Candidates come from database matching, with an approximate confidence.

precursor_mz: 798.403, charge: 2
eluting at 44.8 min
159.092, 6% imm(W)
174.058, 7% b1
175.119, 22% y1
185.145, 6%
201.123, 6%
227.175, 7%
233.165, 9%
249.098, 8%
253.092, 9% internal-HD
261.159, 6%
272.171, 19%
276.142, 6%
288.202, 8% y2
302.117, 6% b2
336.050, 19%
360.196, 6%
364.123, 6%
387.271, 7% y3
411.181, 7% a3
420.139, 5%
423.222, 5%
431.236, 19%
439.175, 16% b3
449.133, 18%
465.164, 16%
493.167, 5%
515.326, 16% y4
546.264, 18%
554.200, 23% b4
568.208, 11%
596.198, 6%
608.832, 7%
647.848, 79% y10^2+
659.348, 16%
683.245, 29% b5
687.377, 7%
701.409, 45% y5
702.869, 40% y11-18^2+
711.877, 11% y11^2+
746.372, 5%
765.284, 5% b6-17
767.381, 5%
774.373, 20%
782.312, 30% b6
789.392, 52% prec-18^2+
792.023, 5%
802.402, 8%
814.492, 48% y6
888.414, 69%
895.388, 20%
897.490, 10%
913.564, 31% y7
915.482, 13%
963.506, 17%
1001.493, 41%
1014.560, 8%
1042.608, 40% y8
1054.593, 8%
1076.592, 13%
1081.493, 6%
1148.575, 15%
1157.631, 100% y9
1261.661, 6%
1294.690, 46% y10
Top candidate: [Acetyl]-MQHDEVIWQVIR
Reliability: 99%
Calculated mass: 1594.7926 Da
Cleavages seen: 11 of 11
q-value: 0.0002
Observed mass: 1594.791 Da
Stretches of unproven order: none

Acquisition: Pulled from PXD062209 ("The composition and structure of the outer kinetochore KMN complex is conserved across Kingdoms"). Source species: Arabidopsis thaliana. Conditions of this sample: material: cell suspension culture; extract: GSrhino affinity purification, on-bead digest. Protein cleavage by trypsin. Data acquired on Q Exactive.